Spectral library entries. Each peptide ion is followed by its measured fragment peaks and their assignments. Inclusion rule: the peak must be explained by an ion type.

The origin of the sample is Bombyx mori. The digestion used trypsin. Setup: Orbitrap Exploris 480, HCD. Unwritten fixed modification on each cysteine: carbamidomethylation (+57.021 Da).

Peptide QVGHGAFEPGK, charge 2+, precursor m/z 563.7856
129.10 <41> y1-H2O
130.09 <26> y1-NH3
147.11 <51> y1
200.14 <26> a2
204.13 <32> y2
301.19 <100> y3
405.19 <16> b4-NH3
450.22 <13> y9 2+
462.21 <12> b5-NH3
533.25 <17> b6-NH3
554.78 <11> prec-H2O 2+
555.29 <14> prec-H2O 2+ 13C
680.32 <13> b7-NH3
705.35 <14> y7
808.37 <20> b8-H2O
809.37 <29> b8-NH3
899.43 <16> y9
Match probability: 99%

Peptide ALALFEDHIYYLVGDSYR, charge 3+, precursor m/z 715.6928
157.13 <100> a2
175.12 <28> y1
185.13 <72> b2
256.17 <33> b3
425.22 <35> y3
529.20 <10> internal FEDH
540.24 <9> y4
597.26 <58> y5
696.33 <41> y6
809.42 <27> y7
897.45 <8> b8
972.48 <29> y8
980.97 <9> y16 2+
1010.53 <11> b9
1135.55 <61> y9
1173.60 <13> b10
1248.63 <23> y10
1336.66 <8> b11
Match probability: 99%

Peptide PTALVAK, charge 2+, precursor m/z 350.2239
74.06 <7> Imm-T
84.08 <30> Imm-K-NH3
86.10 <100> Imm-L/I
129.10 <30> y1-H2O
130.09 <16> y1-NH3
147.11 <23> y1
171.11 <14> a2
199.11 <7> b2
218.15 <18> y2
252.13 <5> b3-H2O
270.15 <8> b3
286.18 <15> internal TAL
317.22 <9> y3
355.23 <6> a4
383.23 <8> b4
430.31 <5> y4
501.34 <11> y5
602.39 <20> y6
Match probability: 99%

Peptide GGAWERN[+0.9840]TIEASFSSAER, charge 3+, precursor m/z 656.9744
159.09 <48> Imm-W
175.12 <34> y1
201.09 <9> internal EA
207.11 <20> internal SF-CO
235.11 <11> internal SF
243.13 <12> internal IE
375.20 <16> y3
462.23 <35> y4
549.26 <100> y5
696.33 <56> y6
772.34 <23> b7
783.36 <67> y7
854.40 <55> y8
873.38 <38> b8
958.47 <14> a9
965.43 <11> y9-H2O
983.45 <41> y9
986.47 <22> b9
1115.52 <17> b10
Match probability: 90%